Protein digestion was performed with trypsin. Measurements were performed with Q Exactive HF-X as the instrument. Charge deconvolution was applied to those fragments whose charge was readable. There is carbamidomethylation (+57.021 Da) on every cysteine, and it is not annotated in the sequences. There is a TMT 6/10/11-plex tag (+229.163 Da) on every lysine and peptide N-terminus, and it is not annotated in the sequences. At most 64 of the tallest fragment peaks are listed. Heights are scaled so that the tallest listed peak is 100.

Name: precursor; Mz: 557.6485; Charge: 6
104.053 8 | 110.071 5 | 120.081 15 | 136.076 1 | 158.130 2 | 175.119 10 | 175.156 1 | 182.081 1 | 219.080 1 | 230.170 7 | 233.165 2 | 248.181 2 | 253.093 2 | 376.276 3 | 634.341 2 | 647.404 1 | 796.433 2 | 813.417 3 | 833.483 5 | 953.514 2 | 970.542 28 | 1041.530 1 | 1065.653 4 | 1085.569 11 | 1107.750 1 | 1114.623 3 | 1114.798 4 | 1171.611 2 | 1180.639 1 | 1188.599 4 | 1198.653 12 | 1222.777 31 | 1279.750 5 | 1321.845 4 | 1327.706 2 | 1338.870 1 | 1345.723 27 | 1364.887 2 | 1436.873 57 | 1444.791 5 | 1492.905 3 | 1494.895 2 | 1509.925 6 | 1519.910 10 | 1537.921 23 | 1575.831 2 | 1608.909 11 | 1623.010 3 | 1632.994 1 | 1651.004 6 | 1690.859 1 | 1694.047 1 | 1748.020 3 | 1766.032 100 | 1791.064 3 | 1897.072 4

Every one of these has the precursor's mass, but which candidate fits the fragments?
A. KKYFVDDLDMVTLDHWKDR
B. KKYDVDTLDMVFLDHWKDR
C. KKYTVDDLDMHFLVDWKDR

The peptide is KKYDVDTLDMVFLDHWKDR (B). Counting the matched b and y ions gives 7 for A, 18 for B and 11 for C.

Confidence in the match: very high
Marked peaks:
b9: 1766.032
b6: 1436.873
b4: 1222.777
y5: 970.542
y8: 1345.723
b7: 1537.921
immonium F: 120.081
y7: 1198.653
y6: 1085.569
b7-H2O: 1519.910
y1: 175.119
immonium M: 104.053
tag ion: 230.170
a7: 1509.925
b8: 1651.004
immonium H: 110.071
y9: 1444.791
y4: 833.483
b10: 1897.072
b5: 1321.845
b9-H2O: 1748.020
a8: 1623.010
y8-H2O: 1327.706
DHWK internal: 796.433
y5-NH3: 953.514
y10: 1575.831
DH internal: 253.093
b8-H2O: 1632.994
y11: 1690.859
immonium Y: 136.076
y7-H2O: 1180.639
b3: 1107.750
y3: 647.404